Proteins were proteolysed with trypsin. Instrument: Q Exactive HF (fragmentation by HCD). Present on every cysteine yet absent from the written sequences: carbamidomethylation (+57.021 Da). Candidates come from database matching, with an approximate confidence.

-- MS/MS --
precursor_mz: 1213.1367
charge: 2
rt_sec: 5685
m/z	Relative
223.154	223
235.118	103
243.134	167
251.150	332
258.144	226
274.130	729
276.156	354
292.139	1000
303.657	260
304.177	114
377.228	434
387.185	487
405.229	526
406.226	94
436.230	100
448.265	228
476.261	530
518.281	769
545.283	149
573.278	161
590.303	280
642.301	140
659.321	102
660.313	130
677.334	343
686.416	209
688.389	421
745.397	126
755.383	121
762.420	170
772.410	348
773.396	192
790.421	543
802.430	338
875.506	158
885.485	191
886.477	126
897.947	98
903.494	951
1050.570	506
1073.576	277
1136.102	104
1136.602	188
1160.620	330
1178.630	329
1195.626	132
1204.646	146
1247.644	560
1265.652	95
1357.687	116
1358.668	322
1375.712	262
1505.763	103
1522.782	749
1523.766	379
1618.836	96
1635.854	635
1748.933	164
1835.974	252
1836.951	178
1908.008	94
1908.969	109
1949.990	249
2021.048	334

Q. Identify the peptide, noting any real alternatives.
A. GPHLANSILFQSSGLTNGIIEEK [confident]

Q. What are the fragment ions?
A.
b3	292.139
b9	903.494
y4	518.281
b15	1522.782
b3-H2O	274.130
y15	1635.854
y12	1247.644
b8	790.421
b5	476.261
b4	405.229
b10	1050.570
y3-H2O	387.185
a4	377.228
y6	688.389
y2	276.156
b8-H2O	772.410
b7	677.334
y7	802.430
b20	2021.048
int(HL)	251.150
y11	1160.620
b11	1178.630
y13-NH3	1358.668
b6	590.303
y10	1073.576
y13	1375.712
y17	1835.974
y18	1949.990
a5	448.265
y2-H2O	258.144
int(HL-CO)	223.154
b8-NH3	773.396
b9-H2O	885.485
y21 2+ iso1	1136.602
a8	762.420
int(IE)	243.134
y16	1748.933
b6-NH3	573.278
a9	875.506
precursor-NH3 2+	1204.646
b7-NH3	660.313
b9-NH3	886.477
y13-H2O	1357.687
y21 2+	1136.102
b15-NH3	1505.763
int(PH)	235.118
b7-H2O	659.321
int(HLAN)	436.230
b18 2+	897.947
y15-NH3	1618.836
b12	1265.652
b19	1908.008

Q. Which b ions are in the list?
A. b3, b4, b5, b6, b7, b8, b9, b10, b11, b12, b15, b18, b19 and b20.

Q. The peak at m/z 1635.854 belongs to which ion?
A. What appears at m/z 1635.854 is y15, namely the last 15 residues (LFQSSGLTNGIIEEK), charge 1+.

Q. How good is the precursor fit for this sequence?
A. We calculate m/z 1213.1397, so the error is -2.5 ppm.

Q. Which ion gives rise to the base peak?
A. That's b3 at m/z 292.139, in other words the first 3 residues (GPH), charge 1+.